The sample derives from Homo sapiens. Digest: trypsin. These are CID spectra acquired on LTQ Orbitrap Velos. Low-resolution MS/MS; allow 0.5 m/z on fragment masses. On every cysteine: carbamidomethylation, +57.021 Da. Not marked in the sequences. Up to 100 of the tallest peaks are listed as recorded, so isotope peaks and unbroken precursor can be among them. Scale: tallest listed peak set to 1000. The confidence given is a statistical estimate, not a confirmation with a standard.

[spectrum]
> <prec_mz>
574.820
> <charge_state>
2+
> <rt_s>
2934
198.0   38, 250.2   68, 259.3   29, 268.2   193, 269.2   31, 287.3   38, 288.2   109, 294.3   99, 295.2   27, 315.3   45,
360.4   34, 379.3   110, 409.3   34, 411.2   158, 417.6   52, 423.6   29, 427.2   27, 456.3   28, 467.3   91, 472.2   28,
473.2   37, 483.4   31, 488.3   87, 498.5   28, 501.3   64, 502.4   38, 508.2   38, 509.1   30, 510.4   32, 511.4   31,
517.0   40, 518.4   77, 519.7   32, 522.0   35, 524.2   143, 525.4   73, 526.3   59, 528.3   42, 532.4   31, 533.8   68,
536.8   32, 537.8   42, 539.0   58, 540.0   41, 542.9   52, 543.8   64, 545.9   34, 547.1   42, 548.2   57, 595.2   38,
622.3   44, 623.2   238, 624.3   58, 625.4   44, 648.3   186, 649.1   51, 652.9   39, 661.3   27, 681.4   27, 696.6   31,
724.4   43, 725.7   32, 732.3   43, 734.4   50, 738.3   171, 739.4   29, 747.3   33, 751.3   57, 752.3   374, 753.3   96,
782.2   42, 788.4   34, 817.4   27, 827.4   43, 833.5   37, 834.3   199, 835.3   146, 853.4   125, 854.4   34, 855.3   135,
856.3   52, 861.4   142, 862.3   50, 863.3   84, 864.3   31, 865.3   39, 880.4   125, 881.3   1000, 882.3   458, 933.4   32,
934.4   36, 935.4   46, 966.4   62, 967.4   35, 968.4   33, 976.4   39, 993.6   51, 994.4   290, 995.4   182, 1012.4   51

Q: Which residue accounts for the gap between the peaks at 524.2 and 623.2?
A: Gap 99.0: valine (V), residue mass 99.1.

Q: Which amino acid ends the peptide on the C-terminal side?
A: Lysine, written K.

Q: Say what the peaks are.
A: 268.2 = y2, 738.3 = y6, 853.4 = y7, 411.2 = b3, 524.2 = b4, 623.2 = b5, 752.3 = b6, 881.3 = b7, 994.4 = b8, 508.2 = y4-H2O, 863.3 = b7-H2O, 976.4 = b8-H2O, 624.3 = b5 M+1, 739.4 = y6 M+1, 753.3 = b6 M+1, 854.4 = y7 M+1, 882.3 = b7 M+1, 995.4 = b8 M+1

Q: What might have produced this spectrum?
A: {"R(+10)EDLVEEIK(+8)": "secure"}